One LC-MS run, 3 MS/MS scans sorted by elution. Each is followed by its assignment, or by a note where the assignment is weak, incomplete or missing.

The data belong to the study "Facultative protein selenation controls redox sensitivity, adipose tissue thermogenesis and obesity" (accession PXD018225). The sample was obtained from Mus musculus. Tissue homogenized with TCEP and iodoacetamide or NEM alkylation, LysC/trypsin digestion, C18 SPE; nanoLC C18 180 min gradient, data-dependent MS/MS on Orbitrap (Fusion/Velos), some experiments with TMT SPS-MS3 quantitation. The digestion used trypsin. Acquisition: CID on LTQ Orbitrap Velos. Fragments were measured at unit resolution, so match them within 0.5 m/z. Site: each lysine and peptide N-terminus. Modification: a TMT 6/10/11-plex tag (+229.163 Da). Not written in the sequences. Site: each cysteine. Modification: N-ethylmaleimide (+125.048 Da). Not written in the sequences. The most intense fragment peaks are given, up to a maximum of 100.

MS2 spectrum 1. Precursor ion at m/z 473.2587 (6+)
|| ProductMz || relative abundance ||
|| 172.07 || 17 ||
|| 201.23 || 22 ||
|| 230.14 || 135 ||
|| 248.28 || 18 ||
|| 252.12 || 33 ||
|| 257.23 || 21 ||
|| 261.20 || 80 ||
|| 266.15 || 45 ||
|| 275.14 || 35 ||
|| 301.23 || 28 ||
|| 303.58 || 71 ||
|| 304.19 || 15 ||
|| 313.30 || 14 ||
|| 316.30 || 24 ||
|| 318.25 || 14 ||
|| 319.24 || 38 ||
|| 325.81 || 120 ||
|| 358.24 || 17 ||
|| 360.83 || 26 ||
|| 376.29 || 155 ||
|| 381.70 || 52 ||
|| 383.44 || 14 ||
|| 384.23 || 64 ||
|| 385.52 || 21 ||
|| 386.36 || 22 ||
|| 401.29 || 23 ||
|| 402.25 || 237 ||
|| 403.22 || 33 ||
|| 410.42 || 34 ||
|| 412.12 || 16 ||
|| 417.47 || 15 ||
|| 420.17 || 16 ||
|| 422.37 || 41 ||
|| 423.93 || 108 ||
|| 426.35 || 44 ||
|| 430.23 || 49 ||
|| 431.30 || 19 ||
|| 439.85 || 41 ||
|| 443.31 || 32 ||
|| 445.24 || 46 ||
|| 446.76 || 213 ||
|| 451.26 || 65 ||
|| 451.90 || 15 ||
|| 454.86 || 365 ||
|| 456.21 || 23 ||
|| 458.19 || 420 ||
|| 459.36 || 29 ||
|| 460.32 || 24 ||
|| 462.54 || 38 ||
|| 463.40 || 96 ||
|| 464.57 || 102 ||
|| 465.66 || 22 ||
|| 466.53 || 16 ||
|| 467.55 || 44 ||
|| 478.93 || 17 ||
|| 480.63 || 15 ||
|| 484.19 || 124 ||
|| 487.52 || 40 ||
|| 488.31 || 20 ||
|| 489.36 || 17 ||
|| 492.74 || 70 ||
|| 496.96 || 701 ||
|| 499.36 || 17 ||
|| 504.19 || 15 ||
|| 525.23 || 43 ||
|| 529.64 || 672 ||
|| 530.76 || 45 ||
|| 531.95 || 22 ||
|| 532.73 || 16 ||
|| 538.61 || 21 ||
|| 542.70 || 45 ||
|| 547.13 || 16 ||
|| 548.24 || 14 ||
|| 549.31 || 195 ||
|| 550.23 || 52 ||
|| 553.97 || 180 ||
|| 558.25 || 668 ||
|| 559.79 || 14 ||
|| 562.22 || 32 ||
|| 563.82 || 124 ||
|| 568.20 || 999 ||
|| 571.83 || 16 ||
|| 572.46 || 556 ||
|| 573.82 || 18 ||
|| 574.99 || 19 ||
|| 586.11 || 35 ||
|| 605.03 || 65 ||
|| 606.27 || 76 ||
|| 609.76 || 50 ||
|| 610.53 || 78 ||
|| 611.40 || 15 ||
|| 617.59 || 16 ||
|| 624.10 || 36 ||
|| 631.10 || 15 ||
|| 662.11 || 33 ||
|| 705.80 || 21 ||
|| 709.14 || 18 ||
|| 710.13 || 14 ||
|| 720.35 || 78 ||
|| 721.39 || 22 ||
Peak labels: y1 +K (376.29); y3^2 +HH (325.81); y11^3 (529.64); b1 +A (301.23); b2 +T (402.25); b3 +F (549.31); b4 +G (606.27); b5 +N (720.35); b2-18 (384.23); b2 13C (403.22); b3 13C (550.23); b5 13C (721.39)
ID: ATFGNMNNAVRPVFAHLDHHK
How sure: medium, 80%
Alternative assignments: none

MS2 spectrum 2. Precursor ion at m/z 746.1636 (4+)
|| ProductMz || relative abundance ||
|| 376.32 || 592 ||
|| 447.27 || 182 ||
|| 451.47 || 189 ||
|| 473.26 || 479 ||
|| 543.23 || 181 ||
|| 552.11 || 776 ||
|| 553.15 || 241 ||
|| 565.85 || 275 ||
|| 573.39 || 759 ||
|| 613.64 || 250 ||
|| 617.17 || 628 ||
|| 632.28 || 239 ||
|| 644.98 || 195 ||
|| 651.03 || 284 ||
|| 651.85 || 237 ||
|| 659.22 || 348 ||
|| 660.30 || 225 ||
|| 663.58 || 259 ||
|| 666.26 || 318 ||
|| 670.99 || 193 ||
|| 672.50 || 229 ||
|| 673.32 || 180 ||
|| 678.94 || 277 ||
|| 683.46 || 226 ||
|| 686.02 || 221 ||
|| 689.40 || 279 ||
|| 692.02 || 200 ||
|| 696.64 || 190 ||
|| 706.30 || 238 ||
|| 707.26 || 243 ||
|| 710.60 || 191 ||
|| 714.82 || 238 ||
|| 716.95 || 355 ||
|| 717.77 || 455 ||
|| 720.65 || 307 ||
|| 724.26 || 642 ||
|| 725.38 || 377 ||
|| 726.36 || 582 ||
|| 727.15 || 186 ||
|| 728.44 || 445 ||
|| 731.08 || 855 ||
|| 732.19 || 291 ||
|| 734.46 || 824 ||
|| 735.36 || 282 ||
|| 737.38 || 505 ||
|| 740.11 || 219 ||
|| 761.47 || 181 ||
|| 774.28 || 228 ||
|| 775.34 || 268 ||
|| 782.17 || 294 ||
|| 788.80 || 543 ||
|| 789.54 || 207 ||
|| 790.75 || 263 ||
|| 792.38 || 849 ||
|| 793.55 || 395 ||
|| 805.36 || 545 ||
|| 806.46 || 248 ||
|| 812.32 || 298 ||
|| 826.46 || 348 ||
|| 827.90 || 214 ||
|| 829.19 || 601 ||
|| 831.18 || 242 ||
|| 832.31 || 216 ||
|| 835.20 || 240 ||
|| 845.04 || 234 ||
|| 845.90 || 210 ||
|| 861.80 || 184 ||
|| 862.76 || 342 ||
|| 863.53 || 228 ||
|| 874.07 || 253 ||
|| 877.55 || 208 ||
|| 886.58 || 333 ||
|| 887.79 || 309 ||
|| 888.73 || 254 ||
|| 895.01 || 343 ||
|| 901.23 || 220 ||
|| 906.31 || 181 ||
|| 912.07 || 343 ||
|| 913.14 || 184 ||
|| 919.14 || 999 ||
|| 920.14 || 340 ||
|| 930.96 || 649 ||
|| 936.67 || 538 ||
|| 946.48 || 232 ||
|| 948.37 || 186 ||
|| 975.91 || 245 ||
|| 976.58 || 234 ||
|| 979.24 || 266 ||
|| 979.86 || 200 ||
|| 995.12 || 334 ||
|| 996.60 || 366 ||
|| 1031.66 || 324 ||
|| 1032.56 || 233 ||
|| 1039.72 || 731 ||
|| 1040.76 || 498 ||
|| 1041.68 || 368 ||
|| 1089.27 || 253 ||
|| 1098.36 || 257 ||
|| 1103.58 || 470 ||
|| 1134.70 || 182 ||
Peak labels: nothing assigned
ID: none found

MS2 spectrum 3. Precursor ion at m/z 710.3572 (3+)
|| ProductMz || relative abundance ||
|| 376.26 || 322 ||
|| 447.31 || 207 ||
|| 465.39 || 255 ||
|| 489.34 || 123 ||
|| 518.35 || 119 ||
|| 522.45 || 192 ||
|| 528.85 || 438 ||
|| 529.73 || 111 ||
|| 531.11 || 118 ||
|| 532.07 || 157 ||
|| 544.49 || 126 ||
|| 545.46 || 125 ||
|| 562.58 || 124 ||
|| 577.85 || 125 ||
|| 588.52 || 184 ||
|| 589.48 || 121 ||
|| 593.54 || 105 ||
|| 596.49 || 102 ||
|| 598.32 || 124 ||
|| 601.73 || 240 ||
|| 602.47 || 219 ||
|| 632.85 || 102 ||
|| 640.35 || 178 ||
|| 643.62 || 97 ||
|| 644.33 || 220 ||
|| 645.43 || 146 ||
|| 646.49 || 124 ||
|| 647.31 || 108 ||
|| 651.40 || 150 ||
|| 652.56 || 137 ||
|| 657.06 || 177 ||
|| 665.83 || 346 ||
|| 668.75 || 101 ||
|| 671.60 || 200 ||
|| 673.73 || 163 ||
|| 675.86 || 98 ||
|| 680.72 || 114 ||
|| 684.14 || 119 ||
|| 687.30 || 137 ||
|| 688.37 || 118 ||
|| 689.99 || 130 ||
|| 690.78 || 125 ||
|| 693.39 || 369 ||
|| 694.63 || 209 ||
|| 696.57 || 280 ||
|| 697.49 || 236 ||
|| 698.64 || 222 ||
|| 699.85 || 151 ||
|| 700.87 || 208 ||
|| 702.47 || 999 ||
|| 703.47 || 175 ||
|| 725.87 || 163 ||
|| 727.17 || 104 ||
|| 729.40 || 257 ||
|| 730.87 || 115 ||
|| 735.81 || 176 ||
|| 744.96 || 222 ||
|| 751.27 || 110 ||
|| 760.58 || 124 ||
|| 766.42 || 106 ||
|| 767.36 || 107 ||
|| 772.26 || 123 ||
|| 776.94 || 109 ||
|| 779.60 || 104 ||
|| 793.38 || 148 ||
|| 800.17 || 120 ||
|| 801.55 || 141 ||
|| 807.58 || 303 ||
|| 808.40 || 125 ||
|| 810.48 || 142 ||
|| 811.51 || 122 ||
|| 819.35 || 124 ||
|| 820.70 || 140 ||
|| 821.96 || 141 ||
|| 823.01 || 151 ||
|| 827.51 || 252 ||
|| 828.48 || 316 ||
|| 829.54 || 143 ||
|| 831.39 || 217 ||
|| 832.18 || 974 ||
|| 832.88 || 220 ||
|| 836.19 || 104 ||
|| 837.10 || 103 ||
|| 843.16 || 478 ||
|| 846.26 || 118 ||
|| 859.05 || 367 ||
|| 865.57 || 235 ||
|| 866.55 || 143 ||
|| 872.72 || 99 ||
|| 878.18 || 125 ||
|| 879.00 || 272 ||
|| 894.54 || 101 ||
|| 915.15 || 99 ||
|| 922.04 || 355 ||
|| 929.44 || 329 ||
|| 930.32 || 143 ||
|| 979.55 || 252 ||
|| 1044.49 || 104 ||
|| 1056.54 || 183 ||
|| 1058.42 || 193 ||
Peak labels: nothing assigned
ID: no peptide assigned